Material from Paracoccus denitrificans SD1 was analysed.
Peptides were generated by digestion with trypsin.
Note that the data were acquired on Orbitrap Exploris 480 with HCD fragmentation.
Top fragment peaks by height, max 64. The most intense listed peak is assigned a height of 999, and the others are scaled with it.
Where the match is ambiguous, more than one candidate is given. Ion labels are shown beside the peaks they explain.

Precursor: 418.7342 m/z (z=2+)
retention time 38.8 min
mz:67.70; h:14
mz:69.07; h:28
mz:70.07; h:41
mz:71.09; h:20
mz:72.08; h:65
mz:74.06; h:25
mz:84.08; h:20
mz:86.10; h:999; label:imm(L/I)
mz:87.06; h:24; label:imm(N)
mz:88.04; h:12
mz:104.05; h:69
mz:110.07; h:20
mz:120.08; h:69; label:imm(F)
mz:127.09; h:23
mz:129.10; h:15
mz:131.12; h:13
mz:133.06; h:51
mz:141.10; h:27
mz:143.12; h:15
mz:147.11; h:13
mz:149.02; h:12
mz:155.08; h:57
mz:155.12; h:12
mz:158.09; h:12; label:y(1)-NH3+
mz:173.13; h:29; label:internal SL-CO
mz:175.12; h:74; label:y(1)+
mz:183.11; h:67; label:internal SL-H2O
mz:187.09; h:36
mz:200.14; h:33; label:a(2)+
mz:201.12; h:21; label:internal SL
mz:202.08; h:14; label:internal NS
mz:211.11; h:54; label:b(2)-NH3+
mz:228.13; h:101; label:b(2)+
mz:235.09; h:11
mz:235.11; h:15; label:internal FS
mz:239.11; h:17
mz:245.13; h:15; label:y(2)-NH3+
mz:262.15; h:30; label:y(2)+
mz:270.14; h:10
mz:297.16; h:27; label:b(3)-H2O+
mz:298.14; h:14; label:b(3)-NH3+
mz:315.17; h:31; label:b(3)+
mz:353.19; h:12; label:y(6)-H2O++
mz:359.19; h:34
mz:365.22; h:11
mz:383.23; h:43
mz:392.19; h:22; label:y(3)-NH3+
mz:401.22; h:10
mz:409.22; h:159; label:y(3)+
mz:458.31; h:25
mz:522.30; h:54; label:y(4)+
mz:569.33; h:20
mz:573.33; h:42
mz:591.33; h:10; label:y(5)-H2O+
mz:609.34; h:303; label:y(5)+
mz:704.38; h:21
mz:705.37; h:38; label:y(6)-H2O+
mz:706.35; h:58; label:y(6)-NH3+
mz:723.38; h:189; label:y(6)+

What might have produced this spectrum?
INSLFSR (high)